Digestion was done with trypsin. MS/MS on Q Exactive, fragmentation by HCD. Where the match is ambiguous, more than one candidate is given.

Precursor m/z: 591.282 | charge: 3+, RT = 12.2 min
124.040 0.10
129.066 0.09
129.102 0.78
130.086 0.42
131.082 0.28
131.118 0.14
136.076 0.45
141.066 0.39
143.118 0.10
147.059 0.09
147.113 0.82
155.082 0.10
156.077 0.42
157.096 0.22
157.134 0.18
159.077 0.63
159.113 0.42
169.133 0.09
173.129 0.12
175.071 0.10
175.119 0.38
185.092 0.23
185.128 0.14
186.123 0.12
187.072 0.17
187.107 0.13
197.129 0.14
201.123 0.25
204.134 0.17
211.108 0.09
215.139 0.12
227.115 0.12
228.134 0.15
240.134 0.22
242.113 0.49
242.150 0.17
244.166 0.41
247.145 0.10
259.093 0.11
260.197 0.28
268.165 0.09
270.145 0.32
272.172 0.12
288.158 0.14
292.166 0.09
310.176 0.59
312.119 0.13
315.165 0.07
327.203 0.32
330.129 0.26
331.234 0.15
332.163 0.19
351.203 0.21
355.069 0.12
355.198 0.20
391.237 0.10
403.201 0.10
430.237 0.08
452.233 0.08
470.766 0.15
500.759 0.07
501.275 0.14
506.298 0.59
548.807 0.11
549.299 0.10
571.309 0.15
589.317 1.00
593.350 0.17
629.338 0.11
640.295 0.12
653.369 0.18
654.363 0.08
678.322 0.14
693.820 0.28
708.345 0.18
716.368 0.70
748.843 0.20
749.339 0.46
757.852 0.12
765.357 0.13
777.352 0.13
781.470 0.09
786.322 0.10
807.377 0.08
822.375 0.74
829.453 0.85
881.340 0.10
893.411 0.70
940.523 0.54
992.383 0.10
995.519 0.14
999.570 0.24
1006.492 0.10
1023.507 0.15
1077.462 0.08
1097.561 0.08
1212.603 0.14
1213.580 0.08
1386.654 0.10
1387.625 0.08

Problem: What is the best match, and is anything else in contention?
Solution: ASVQC(+71.04)DNSDKFPVYK [99%]

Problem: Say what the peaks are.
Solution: y1 = 147.113, y2 = 310.176, y4 = 506.298, y5 = 653.369, y6 = 781.470, y6²⁺ = 391.237, y9 = 1097.561, y10 = 1212.603, y11 = 1386.654, y11²⁺ = 693.820, y12²⁺ = 757.852, y13²⁺ = 807.377, b2 = 159.077, y1-H2O = 129.102, y1-NH3 = 130.086, y2-H2O = 292.166, y12-H2O²⁺ = 748.843, y12-NH3²⁺ = 749.339, b2-H2O = 141.066, b3-H2O = 240.134, a2 = 131.082, int(SVQ) = 315.165, imm Y = 136.076

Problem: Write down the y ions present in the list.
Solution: y1, y2, y4, y5, y6, y9, y10, y11, y12 and y13.

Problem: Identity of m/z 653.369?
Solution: The identity of the m/z 653.369 peak is y5: the last 5 residues (FPVYK), charge 1+.